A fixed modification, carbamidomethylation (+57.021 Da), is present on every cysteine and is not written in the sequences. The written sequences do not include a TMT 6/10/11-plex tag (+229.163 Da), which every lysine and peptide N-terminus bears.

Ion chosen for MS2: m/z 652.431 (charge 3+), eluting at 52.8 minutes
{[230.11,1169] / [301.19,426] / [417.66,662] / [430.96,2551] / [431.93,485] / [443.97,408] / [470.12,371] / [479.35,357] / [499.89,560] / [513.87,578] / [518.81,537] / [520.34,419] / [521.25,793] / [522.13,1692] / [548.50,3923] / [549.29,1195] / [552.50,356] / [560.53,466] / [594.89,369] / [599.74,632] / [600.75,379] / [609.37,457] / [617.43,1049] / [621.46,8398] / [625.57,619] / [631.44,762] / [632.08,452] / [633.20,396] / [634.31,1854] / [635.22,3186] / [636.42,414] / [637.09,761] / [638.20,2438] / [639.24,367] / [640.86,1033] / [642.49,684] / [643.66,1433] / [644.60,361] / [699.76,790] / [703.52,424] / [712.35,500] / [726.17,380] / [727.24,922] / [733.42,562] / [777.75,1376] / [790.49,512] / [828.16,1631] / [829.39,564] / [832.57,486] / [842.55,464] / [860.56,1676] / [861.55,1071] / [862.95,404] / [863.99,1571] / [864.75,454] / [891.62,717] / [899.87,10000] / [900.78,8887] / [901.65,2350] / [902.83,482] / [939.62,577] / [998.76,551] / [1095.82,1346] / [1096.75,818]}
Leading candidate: ATTKPPPAKK, probability 0.99
Matched intensity: 23%; Bond coverage: 7 of 9; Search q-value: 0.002; From protein: Nucleolar and coiled-body phosphoprotein 1 (NOLC1, Q14978); Position in protein: 348-357; Neutral mass: 1954.271 Da
Annotation: y2 = 733.42, y5 = 998.76, y5^2 = 499.89, y6 = 1095.82, y6^2 = 548.50, y7^2 = 727.24, y8^2 = 777.75, y9^2 = 828.16, b1 = 301.19, b4 = 860.56, b4^2 = 430.96, b9^2 = 790.49, b4-H2O = 842.55, b5-H2O = 939.62, b4 M+1 = 861.55, y6 M+1 = 1096.75

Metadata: The sample originates from Homo sapiens. Proteolysis: trypsin. MS instrument: Orbitrap Fusion | fragmentation: CID. Fragment tolerance: 0.5 m/z.